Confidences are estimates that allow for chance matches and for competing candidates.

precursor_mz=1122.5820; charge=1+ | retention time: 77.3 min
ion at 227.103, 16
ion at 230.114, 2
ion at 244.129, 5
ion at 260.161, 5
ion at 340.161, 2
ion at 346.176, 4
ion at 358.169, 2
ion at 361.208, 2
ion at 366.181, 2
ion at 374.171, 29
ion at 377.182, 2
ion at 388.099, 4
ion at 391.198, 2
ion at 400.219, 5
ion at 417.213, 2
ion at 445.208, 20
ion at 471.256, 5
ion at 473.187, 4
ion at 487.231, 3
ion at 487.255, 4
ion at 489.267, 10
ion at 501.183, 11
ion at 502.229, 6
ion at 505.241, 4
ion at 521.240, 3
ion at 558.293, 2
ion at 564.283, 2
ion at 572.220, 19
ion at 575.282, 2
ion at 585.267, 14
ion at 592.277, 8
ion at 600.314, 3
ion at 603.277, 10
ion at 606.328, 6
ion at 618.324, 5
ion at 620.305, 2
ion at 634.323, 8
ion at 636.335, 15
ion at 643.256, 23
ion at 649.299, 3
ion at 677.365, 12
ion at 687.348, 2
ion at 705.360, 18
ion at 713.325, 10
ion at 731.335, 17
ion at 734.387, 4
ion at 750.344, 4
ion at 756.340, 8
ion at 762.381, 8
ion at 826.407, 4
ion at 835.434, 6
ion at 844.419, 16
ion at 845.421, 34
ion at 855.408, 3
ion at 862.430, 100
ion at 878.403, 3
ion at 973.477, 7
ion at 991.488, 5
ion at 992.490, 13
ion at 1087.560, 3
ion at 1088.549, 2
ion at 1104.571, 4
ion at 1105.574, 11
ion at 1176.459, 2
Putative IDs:
#1 FLPEFAGTQL (0.99)
Modified residues: none; Elemental formula: C54H79N11O15; Error: -0.9 ppm; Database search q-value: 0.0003; Protein: DNA-(apurinic or apyrimidinic site) endonuclease 2 (APEX2, Q9UBZ4); Residues: 328-337; Neutral mass: 1121.575 Da; Residues whose order the peaks leave open: F1-L2, P3-E4
Assigned peaks:
- y2, 260.161
- y3, 361.208
- y5, 489.267
- y6, 636.335
- y8, 862.430
- b4, 487.255
- b5, 634.323
- b6, 705.360
- b7, 762.381
- b9, 991.488
- y4-H2O, 400.219
- y5-H2O, 471.256
- y6-H2O, 618.324
- y8-H2O, 844.419
- b6-H2O, 687.348
- b8-H2O, 845.421
- b9-H2O, 973.477
- a5, 606.328
- a6, 677.365
- a7, 734.387
- p-H2O, 1104.571
- int(PE), 227.103
- int(TQ), 230.114
- int(AGTQ), 358.169
- int(PEF), 374.171
- int(FAGT), 377.182
- int(PEFA), 445.208
- int(PEFAG), 502.229
- int(PEFAGT), 603.277

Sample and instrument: The study covers Homo sapiens and Human immunodeficiency virus 1. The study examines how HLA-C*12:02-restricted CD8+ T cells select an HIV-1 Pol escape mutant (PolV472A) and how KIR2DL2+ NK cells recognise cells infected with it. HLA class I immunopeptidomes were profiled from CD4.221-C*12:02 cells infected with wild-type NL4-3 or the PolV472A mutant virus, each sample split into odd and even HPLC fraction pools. Sample conditions: strain: CD4.221-C*12:02; material: B lymphoblastoid cells; treatment: HIV-1 NL4-3 PolV472A infection; genotype: virus Pol V472A mutant; time: 3 days post infection; extract: HLA class I peptides (W6/32 immunoprecipitation); fraction: even fraction pool. Protease treatment was omitted before the peptides were measured. Measurements were performed with Q Exactive HF as the instrument.